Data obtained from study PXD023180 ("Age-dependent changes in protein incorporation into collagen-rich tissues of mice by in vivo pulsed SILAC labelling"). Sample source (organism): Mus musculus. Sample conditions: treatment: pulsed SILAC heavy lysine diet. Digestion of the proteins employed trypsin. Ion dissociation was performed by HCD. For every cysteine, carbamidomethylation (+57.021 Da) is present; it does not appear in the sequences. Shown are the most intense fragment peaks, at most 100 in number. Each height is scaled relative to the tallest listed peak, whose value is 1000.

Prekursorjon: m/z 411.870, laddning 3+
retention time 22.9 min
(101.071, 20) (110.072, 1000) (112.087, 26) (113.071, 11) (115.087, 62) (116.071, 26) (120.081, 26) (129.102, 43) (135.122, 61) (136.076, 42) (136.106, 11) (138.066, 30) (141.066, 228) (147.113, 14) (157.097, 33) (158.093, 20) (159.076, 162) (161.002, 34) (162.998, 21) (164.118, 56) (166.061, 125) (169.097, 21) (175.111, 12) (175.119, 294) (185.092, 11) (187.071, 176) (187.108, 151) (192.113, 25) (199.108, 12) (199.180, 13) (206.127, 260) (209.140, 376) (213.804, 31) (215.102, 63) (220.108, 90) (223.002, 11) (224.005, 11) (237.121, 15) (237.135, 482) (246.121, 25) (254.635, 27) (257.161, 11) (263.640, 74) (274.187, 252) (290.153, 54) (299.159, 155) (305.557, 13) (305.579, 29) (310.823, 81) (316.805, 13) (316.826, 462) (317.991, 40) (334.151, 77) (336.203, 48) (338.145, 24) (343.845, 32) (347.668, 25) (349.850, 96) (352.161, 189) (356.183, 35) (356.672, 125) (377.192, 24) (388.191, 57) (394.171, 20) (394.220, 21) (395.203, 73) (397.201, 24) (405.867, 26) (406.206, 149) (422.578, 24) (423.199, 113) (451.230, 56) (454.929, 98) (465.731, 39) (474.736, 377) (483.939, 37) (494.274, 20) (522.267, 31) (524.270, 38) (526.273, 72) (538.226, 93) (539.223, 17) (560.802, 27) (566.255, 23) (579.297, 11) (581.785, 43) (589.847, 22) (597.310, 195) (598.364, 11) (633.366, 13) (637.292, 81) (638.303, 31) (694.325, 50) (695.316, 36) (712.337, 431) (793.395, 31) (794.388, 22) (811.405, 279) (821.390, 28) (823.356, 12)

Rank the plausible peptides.
ADVHVDADHVR (0.99)

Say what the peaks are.
- H immonium, 110.07
- R-NH3 immonium, 112.09
- y1-NH3, 158.09
- a2, 159.08
- y1, 175.12
- b2, 187.07
- int DV-CO, 187.11
- y3(2+), 206.13
- int VH-CO, 209.14
- int DV, 215.10
- int VH, 237.14
- y4-H2O(2+), 254.64
- y2-NH3, 257.16
- y4(2+), 263.64
- y2, 274.19
- y5-H2O(2+), 290.15
- y5(2+), 299.16
- y8(3+), 316.83
- int VHV, 336.20
- y6-H2O(2+), 347.67
- y9(3+), 349.85
- int DVH, 352.16
- y6(2+), 356.67
- y10(3+), 388.19
- y3-NH3, 394.22
- a4, 395.20
- y7-H2O(2+), 397.20
- parent-H2O(3+), 405.87
- y7(2+), 406.21
- b4, 423.20
- int DVHV, 451.23
- y8-H2O(2+), 465.73
- y8(2+), 474.74
- a5, 494.27
- b5, 522.27
- y9(2+), 524.27
- y4, 526.27
- y5-H2O, 579.30
- y10(2+), 581.79
- y5, 597.31
- b6, 637.29
- b6+i, 638.30
- y6-H2O, 694.33
- y6-NH3, 695.32
- y6, 712.34
- y7-H2O, 793.40
- y7-H2O+i, 794.39
- y7, 811.41
- b8, 823.36